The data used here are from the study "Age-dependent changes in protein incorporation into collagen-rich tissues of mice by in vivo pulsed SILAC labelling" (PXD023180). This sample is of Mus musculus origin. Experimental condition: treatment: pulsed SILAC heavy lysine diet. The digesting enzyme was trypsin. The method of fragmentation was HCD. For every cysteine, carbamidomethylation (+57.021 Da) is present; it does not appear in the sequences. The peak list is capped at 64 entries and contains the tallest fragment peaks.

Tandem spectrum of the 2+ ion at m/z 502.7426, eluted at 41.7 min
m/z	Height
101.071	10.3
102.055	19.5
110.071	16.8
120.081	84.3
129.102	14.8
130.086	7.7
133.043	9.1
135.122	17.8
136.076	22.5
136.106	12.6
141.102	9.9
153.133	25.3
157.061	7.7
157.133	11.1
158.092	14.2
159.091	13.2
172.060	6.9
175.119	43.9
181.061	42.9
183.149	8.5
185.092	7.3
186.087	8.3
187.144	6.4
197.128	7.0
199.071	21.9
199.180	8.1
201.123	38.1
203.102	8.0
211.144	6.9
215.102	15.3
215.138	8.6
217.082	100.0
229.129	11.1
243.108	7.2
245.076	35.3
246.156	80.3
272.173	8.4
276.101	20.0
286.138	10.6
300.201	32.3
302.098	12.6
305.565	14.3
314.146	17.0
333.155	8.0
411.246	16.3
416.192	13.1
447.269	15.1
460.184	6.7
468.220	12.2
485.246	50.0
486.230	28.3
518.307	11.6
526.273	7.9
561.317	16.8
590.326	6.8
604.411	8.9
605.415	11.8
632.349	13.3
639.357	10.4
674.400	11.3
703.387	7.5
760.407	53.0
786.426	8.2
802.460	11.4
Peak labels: {"y1": 153.133, "y2": 300.201, "y3": 447.269, "y4": 518.307, "y5": 632.349, "y6": 703.387, "y7": 760.407, "b2": 245.076, "b3": 302.098, "y1-H2O": 135.122, "y1-NH3": 136.106, "a2": 217.082, "int. GAN": 243.108, "int. GANA": 314.146, "int. NAF": 333.155, "imm. E": 102.055, "imm. F": 120.081}
Top hit: DEGANAFFK(+6) (0.99)
Mods: a heavy SILAC label on K9 | Chemical formula: C39[13C]6H63N11O15 | Precursor mass error: +0.0 ppm | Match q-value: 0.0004 | Protein: ADP/ATP translocase 1 (Slc25a4, P48962) | Protein positions: 264-272 | Taxon: Mus musculus